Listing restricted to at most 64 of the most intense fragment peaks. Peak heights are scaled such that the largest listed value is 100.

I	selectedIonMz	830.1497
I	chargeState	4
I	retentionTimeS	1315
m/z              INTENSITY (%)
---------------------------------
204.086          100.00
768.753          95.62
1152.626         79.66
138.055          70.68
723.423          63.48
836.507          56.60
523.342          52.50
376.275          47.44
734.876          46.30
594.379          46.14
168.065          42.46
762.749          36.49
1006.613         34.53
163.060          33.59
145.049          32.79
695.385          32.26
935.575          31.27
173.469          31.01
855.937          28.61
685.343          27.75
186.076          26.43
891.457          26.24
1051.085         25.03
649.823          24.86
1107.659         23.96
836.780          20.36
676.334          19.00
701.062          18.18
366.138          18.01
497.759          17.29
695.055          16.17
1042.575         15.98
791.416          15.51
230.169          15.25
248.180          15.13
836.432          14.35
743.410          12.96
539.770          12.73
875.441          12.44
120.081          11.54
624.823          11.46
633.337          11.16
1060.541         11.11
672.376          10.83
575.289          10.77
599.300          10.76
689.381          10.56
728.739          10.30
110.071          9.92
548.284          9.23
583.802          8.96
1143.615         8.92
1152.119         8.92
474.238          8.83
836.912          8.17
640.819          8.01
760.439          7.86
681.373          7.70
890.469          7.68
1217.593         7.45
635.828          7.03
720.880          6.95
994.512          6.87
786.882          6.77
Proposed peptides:
* [TMT6plex]-EDVVAN[Glycan:HexNAc2Hex5]HTAVIEAFK[TMT6plex] (prob. 0.90)
Protein's organism: Chaetomium thermophilum
Neutral mass: 3316.570 Da
Order not fixed by the main ion series: E1-D2, N6-H7
Matched peaks: 110.071 [H immonium], 120.081 [F immonium], 138.055 [HexNAc fragment oxonium], 168.065 [HexNAc-2H2O oxonium], 186.076 [HexNAc-H2O oxonium], 204.086 [HexNAc oxonium], 230.169 [cleaved tag], 366.138 [HexHexNAc oxonium], 376.275 [y1], 474.238 [b2], 497.759 [b7++], 523.342 [y2], 539.770 [b8-NH3++], 548.284 [b8++], 575.289 [b9-NH3++], 583.802 [b9++], 594.379 [y3], 624.823 [b10-NH3++], 633.337 [b10++], 672.376 [b4], 701.062 [Y0+++], 723.423 [y4], 743.410 [b5], 768.753 [Y1+++], 836.507 [y5], 890.469 [Y3+++], 935.575 [y6], 994.512 [b7], 1006.613 [y7], 1051.085 [Y0++], 1107.659 [y8], 1152.626 [Y1++]

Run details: The sample analysed here came from Thermochaetoides thermophila. Conditions of this sample: strain: CGMCC 3.17990; material: mycelium; medium: CCM medium; time: 3 days growth; temperature: 30, 50 and 55 °C mixed in one TMT set; fraction: 17. Protease: trypsin. The fragmentation method was HCD, and the measurements were made on Q Exactive Plus.